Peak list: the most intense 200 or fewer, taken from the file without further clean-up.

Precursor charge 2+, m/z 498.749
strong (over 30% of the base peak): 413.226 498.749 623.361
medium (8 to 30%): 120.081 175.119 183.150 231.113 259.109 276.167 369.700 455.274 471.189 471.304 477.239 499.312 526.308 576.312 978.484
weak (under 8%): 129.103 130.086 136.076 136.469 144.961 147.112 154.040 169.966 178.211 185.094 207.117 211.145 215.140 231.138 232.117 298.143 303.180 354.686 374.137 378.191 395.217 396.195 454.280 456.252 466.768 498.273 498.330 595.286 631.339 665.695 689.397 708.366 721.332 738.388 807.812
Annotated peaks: y1 (175.119), y2 (276.167), y3 (413.226), y4 (526.308), y5 (623.361), y6 (738.388), y6++ (369.700), b2 (259.109), b3 (374.137), b4 (471.189), b6 (721.332), y3-H2O (395.217), y3-NH3 (396.195), y5-H2O++ (303.180), a2 (231.113), parent++ (498.749), internal PI-CO (183.150), internal PI (211.145), imm. F (120.081), a2 13C (232.117)
Peptide call: [Gln->pyro-Glu]-QFDPIHTR
Confidence: 99%
Modifications: cyclisation to pyroglutamate on the N-terminus
Elemental formula: C45H65N13O13
Theoretical neutral mass: 995.4825 Da
Backbone bonds with an ion: 6 of 7
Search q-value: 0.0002
Source protein: Antichymotrypsin-2-like isoform X1 (LOC113492637, A0A7E5VCJ0)
Neutral mass: 995.483 Da
Order not fixed by the main ion series: Q1-F2

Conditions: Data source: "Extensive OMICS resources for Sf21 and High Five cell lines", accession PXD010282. Organisms in this study: Spodoptera frugiperda and Trichoplusia ni. Recorded for this sample: strain: High Five; material: cells; extract: tryptic peptides, high pH reversed-phase prefractionated; method: MaxQuant Andromeda peak list, HCD FTMS. Protein cleavage by trypsin. Fragments with a clear isotope pattern were recalculated as singly charged ions.